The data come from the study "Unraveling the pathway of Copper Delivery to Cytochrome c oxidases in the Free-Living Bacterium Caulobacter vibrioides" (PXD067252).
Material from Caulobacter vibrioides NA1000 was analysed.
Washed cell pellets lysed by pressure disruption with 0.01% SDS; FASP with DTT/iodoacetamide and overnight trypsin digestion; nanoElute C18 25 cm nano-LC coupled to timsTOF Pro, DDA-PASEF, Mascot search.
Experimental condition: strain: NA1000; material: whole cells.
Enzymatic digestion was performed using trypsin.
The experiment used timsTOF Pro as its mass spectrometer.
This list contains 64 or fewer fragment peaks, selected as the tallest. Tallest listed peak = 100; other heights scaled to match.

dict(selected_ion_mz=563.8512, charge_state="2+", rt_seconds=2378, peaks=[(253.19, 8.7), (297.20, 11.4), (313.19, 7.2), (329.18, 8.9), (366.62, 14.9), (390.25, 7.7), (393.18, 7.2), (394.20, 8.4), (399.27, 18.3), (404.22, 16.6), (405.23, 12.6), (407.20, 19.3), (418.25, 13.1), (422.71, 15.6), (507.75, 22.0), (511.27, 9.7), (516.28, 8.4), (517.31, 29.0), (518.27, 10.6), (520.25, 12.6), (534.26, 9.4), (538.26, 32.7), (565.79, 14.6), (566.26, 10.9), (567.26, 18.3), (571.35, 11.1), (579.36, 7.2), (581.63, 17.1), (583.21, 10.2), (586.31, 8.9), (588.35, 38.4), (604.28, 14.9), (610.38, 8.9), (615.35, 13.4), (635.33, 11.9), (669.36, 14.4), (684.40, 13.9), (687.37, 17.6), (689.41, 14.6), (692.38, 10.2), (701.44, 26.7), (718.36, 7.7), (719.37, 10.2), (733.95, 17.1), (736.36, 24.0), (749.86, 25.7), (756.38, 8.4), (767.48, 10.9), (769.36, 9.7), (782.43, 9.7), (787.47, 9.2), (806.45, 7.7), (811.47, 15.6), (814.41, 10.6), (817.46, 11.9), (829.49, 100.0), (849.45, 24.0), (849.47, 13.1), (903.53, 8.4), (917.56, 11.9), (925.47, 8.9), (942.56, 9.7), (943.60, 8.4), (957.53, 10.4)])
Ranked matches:
* LAIGALALASAR - 0.90
Intensity explained: 26%
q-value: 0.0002
Protein: DctA-YdbH superfamily protein (CCNA_03665, A0A0H3CCS4)
Location: 411-422
Observed mass: 1125.688 Da
Order not shown by the fragments: L1-A2, G4-A5, L8-R12
Fragment ions:
313.19,internal AIGA
517.31,y5
588.35,y6
610.38,b7
684.40,y7-NH3
701.44,y7
811.47,y9-H2O
829.49,y9
942.56,y10